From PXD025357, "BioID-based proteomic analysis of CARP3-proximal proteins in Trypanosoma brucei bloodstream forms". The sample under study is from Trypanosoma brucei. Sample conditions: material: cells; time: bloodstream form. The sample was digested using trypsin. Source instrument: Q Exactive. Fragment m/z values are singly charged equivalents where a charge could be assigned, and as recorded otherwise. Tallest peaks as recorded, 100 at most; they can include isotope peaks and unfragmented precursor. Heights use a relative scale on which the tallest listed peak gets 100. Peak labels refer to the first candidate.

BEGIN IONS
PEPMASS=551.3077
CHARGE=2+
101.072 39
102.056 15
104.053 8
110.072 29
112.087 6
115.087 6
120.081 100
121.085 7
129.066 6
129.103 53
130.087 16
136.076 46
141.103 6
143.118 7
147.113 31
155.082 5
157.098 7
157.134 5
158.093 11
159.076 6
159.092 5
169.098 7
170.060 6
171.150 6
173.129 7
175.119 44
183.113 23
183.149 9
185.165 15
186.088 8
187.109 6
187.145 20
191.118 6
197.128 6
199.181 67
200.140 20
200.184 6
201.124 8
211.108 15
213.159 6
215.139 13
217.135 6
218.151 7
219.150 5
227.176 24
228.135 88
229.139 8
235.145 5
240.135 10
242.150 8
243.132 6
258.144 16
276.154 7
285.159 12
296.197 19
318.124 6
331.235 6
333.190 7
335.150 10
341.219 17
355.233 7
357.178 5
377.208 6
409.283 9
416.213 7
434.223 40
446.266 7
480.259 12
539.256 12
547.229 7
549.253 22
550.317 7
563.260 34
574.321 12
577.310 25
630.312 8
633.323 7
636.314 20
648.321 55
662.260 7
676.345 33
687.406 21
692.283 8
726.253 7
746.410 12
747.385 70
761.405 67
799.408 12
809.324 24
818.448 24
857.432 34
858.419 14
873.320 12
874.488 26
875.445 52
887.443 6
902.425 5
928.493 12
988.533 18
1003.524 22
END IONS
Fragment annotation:
175.119,y_1
335.150,y_2
434.223,y_3
563.260,y_4
676.345,y_5
747.385,y_6
875.445,y_7
988.533,y_8
227.176,b_2
355.233,b_3
158.093,y_1-17
318.124,y_2-17
857.432,y_7-18
858.419,y_7-17
199.181,a_2
101.072,Imm-Q
102.056,Imm-E
112.087,Imm-R-17
200.184,a_2 isotope
Call: LLQAIEVC[Carbamidomethyl]R
Probability correct: 99%
Formula: C47H84N14O14S; Calculated monoisotopic mass: 1100.6012 Da; Share of listed intensity explained: 30%; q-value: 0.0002; Protein's organism: Trypanosoma brucei; Residues whose order the peaks leave open: none